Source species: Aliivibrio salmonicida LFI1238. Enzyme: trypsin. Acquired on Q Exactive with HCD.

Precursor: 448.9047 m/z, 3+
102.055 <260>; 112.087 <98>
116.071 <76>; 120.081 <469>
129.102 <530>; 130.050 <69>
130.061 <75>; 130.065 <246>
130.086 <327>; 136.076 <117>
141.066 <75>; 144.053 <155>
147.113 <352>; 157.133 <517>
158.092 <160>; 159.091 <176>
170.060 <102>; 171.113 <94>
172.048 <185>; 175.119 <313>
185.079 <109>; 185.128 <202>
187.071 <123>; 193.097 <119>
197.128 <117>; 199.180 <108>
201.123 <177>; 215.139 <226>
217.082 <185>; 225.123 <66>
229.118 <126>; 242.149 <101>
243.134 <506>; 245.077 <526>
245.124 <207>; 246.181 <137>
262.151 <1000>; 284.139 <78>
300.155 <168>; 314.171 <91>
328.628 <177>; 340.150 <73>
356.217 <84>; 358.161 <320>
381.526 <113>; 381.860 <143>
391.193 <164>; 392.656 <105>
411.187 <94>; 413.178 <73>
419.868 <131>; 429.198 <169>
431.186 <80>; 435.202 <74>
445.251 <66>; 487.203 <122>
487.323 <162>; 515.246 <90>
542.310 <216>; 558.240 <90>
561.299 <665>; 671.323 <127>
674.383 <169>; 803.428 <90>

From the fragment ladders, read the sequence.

Neutral mass 1343.692 Da (precursor m/z 448.9047, 3+).

Series: y; read from: C-terminus; start: water plus a proton (19.018):
y1 175.119: +156.101 = R
y2 262.151: +87.032 = S
y3 391.193: +129.042 = E
y5 561.299: +170.106 = tentatively A + V, or G + L/I, order unknown
y6 674.383: +113.084 = L/I
y7 803.428: +129.045 = E
From the end of the y ladder to the whole peptide (MH+): 541.27 = an unread stretch

b ladder, read from the N-terminal end, beginning with a proton (1.007):
b2 185.128: +184.121 = tentatively A + L/I, order unknown
b3 300.155: +115.027 = D
b4 429.198: +129.043 = E
b6 671.323: +242.125 = tentatively E + L/I, or K + N, order unknown

Between the cleavages of b 429.198 and y 803.428, by the precursor mass: 113.08 = L/I

These singly charged ions give only part of the sequence: <184.121>DELEL<170.106>ESR. L = Leu or Ile.

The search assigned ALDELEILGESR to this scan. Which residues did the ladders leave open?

184.121 = AL (calculated 184.121)
170.106 = LG (calculated 170.106)
Calculated mass 1343.693 Da; observed 1343.692 Da.

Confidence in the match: confident
Fragment ions: 262.151 -> y2 | 561.299 -> y5 | 157.133 -> a2 | 358.161 -> internal LDE | 175.119 -> y1 | 102.055 -> immonium E | 245.124 -> y2-NH3 | 185.128 -> b2 | 429.198 -> b4 | 674.383 -> y6 | 300.155 -> b3 | 391.193 -> y3 | 158.092 -> y1-NH3 | 671.323 -> b6 | 487.203 -> internal DELE | 112.087 -> immonium R-NH3 | 411.187 -> b4-H2O | 803.428 -> y7 | 356.217 -> internal LEI | 431.186 -> y4-NH3 | 340.150 -> internal LDE-H2O